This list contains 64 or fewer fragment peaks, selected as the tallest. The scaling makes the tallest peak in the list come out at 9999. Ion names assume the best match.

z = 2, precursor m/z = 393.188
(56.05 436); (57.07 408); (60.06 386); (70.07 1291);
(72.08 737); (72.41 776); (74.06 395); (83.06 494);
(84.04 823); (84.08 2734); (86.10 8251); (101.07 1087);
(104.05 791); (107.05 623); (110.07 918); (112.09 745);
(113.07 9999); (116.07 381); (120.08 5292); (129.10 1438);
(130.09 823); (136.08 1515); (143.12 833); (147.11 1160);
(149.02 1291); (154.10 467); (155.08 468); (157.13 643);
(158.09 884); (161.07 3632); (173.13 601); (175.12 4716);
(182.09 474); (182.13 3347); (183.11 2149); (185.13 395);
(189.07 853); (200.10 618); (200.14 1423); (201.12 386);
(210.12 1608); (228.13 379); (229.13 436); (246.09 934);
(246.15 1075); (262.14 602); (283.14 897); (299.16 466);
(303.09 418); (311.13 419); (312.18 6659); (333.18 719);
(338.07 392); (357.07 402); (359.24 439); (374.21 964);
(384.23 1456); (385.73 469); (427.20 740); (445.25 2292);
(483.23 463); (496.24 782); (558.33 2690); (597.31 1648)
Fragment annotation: 175.12 -> y1 +R, 312.18 -> y2 +H, 427.20 -> y3 +D, 597.31 -> y5 +GL, 299.16 -> y5^2, 189.07 -> b2 +GM, 246.09 -> b3 +G, 158.09 -> y1-NH3, 161.07 -> a2, 86.10 -> immonium L/I, 104.05 -> immonium M, 110.07 -> immonium H, 112.09 -> immonium R-NH3
Peptide candidates:
1. GMGLDHR (98%)
Modifications: none
Molecular formula: C31H52N12O10S
Calculated monoisotopic mass: 784.3650 Da
Bonds covered: 5 of 6
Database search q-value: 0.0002
Neutral mass: 784.361 Da
Order not shown by the fragments: G1-M2

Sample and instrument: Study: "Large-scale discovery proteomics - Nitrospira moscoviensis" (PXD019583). The sample was prepared from Nitrospira moscoviensis. Sample conditions: run type: fraction series; strain: M-1; genome: NZ_CP011801.1; material: cells; medium: NOB mineral salts medium with nitrite; setting: membrane bioreactor, steady state; extract: soluble protein fraction, high pH reversed-phase fractionated; fraction: high pH fraction 2. Digest: trypsin. MS used: Q Exactive.